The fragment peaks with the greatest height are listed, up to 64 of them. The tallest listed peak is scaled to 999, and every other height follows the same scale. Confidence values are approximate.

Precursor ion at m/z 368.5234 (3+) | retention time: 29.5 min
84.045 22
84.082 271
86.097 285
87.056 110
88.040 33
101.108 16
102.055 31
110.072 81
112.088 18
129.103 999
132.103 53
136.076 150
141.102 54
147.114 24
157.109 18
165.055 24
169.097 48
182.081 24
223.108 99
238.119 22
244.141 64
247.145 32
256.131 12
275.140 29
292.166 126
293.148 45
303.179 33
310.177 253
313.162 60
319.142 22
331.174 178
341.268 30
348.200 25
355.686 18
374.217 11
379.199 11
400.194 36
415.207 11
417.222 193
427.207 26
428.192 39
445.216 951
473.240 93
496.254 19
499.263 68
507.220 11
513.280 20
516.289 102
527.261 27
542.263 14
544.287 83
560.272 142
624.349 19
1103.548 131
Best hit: RSSNVSYKY
Match confidence: almost certain
Mods: none
Formula: C48H74N14O16
Error: +6.9 ppm
Explained intensity: 59%
Cleavages seen: 7 of 8
Species: Homo sapiens
Assignments: imm(K-17) 84.082, imm(N) 87.056, imm(K) 101.108, imm(R-17) 112.088, imm(Y) 136.076, y1 182.081, b2 244.141, y2-18 292.166, y2-17 293.148, a3 303.179, y2 310.177, b3-18 313.162, b3 331.174, SYK internal 379.199, a4 417.222, b4-18 427.207, b4-17 428.192, b4 445.216, y3 473.240, a5 516.289, b5-17 527.261, y4-18 542.263, b5 544.287, y4 560.272, p 1103.548

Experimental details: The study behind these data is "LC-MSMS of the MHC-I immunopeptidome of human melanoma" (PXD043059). Organism: Homo sapiens. Recorded for this sample: extract: MHC class I immunoprecipitated peptides. Which protease was used? None; the peptides were measured undigested. Acquired on orbitrap.